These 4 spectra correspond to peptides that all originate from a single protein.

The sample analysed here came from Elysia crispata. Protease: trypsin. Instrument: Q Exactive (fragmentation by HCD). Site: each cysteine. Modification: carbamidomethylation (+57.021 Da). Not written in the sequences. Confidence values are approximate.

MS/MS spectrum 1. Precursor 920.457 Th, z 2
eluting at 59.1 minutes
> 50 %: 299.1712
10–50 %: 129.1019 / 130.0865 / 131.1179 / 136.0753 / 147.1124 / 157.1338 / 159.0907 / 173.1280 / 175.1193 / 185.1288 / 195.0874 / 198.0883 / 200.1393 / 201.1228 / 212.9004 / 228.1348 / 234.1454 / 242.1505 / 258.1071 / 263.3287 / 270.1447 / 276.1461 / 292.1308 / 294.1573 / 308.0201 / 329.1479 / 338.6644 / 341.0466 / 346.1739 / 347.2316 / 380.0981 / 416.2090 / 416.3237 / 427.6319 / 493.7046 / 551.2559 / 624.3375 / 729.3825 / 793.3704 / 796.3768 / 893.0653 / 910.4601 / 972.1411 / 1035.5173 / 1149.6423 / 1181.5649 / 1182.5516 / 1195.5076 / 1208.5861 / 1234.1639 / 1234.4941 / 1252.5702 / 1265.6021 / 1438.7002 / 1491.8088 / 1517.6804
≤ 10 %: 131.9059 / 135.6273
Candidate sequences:
  AINLYGPSDLGDYNISK (confidence 0.99)
Ions assigned: y1-H2O 129.1019; y1-NH3 130.0865; immonium Y 136.0753; y1 147.1124; a2 157.1338; b2 185.1288; y2 234.1454; b3 299.1712; y3 347.2316; y5 624.3375; b7 729.3825; y7 796.3768; y11 1208.5861; y12 1265.6021

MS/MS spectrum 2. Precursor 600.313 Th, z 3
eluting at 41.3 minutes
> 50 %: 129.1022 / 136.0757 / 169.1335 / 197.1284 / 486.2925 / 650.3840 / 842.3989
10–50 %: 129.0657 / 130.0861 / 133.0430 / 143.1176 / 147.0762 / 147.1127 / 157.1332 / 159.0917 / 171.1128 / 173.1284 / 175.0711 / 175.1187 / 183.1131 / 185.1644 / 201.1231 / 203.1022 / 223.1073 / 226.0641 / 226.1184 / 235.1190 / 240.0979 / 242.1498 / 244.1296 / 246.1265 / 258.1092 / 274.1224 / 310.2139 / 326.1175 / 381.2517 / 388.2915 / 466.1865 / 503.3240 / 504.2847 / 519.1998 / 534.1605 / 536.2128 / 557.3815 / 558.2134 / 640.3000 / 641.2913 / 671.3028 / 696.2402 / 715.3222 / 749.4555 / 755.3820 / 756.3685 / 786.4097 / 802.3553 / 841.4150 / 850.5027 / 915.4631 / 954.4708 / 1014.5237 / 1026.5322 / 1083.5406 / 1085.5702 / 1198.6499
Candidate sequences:
  SSTEPVLAVEYHPLEK (confidence 0.99)
Ions assigned: y1-H2O 129.1022; y1-NH3 130.0861; immonium Y 136.0757; a2 147.0762; y1 147.1127; b2 175.0711; b3-H2O 258.1092; internal PVL 310.2139; internal PVLA 381.2517; y4 486.2925; y6 786.4097; y7 915.4631; y8 1014.5237; y9 1085.5702; y10 1198.6499

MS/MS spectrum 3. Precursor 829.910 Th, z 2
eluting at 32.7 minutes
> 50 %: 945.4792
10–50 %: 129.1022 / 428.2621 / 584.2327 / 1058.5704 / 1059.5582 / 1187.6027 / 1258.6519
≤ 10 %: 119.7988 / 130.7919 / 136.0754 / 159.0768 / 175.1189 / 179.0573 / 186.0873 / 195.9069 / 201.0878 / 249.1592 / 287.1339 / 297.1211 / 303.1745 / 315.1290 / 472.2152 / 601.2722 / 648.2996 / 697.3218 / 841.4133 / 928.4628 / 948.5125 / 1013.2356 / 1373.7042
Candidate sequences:
  TGQNAEIPEQYGPVR (confidence 0.99)
Ions assigned: immonium Y 136.0754; b2 159.0768; y1 175.1189; internal GQ 186.0873; internal AE 201.0878; b3 287.1339; internal NAE-H2O 297.1211; internal NAE 315.1290; y4 428.2621; b5 472.2152; b6-NH3 584.2327; b7-NH3 697.3218; y8-NH3 928.4628; y8 945.4792; y9 1058.5704; y10 1187.6027; y11 1258.6519

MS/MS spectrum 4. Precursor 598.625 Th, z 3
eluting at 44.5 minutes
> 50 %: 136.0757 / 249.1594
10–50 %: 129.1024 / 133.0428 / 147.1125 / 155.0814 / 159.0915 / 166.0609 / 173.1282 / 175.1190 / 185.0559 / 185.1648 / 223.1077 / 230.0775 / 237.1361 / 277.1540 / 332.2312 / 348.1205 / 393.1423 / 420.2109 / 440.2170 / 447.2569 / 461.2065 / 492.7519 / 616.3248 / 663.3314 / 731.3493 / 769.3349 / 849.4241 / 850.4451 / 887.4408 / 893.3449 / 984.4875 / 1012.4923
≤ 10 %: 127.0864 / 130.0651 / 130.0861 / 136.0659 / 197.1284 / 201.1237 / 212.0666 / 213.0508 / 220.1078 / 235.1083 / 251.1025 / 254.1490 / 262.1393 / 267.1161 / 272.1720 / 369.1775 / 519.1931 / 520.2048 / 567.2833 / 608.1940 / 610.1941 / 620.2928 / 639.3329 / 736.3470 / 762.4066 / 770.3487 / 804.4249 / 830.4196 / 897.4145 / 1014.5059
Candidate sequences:
  DNYIYIYSVSEDGKK (confidence 0.99)
Ions assigned: y1-H2O 129.1024; y1-NH3 130.0861; immonium Y 136.0757; y1 147.1125; b2-H2O 212.0666; b2-NH3 213.0508; b2 230.0775; y3 332.2312; b3 393.1423; internal YIY 440.2170; y4 447.2569; y6 663.3314; y7 762.4066; y8 849.4241; y9 1012.4923

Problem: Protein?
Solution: Echinoderm microtubule-associated protein-like 2 (RRG08_000586, A0AAE1CUH1).

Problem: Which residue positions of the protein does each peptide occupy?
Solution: AINLYGPSDLGDYNISK (63-79), SSTEPVLAVEYHPLEK (236-251), TGQNAEIPEQYGPVR (361-375), DNYIYIYSVSEDGKK (514-528).

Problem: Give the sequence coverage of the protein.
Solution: Covered residues: 63/682 (9%).